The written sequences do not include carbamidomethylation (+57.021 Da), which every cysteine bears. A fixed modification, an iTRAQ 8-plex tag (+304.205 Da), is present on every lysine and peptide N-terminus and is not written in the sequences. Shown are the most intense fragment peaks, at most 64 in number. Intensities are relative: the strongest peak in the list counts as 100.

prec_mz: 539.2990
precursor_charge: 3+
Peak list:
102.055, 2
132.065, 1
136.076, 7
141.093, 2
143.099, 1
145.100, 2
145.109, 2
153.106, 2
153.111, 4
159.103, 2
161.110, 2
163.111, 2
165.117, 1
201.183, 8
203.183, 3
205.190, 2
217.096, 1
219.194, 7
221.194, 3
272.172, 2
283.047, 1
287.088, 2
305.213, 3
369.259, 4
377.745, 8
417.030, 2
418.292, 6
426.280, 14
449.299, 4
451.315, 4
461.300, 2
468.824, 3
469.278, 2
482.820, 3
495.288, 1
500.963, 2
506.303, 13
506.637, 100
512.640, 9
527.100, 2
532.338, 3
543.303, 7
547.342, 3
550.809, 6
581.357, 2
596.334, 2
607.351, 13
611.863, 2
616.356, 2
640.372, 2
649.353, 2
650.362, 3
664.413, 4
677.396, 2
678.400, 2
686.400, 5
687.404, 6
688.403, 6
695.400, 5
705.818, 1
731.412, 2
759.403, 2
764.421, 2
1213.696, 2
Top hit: no peptide assigned

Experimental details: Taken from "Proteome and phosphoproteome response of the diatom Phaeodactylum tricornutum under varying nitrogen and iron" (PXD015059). Derived from Phaeodactylum tricornutum. Experimental condition: material: cells; fraction: fraction 1. Recorded on LTQ Orbitrap Velos.